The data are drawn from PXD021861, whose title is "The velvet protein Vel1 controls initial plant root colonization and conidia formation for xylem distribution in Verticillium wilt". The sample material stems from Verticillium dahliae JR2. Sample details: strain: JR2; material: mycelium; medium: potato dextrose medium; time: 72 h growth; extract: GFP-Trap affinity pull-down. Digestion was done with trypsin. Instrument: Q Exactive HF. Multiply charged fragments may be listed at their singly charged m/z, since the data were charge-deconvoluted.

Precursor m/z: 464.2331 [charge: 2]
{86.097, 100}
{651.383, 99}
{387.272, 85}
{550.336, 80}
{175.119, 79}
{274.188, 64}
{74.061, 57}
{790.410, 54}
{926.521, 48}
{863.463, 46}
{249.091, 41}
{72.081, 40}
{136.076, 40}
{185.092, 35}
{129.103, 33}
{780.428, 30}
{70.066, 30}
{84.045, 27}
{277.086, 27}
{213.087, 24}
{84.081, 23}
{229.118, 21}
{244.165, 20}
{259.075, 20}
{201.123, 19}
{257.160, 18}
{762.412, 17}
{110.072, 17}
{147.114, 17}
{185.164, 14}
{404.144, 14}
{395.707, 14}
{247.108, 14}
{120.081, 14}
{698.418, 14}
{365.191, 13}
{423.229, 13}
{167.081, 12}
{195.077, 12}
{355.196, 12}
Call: M[+15.9949]ETYLVR (99%)
Modified residues: oxidation on M1
Monoisotopic mass: 926.4532 Da
Backbone bonds with an ion: 6 of 6
Observed mass: 926.452 Da
What each peak is:
{86.097, 100} [imm L/I]
{651.383, 99} [y5]
{387.272, 85} [y3]
{550.336, 80} [y4]
{175.119, 79} [y1]
{274.188, 64} [y2]
{74.061, 57} [imm T]
{790.410, 54} [?]
{926.521, 48} [?]
{863.463, 46} [?]
{249.091, 41} [a2]
{72.081, 40} [imm V]
{136.076, 40} [imm Y]
{185.092, 35} [?]
{129.103, 33} [?]
{780.428, 30} [y6]
{70.066, 30} [?]
{84.045, 27} [imm E-H2O]
{277.086, 27} [b2]
{213.087, 24} [b2-CH4SO]
{84.081, 23} [?]
{229.118, 21} [?]
{244.165, 20} [?]
{259.075, 20} [b2-H2O]
{201.123, 19} [?]
{257.160, 18} [y2-NH3]
{762.412, 17} [y6-H2O]
{110.072, 17} [?]
{147.114, 17} [?]
{185.164, 14} [?]
{404.144, 14} [?]
{395.707, 14} [?]
{247.108, 14} [?]
{120.081, 14} [?]
{698.418, 14} [?]
{365.191, 13} [?]
{423.229, 13} [?]
{167.081, 12} [?]
{195.077, 12} [?]
{355.196, 12} [?]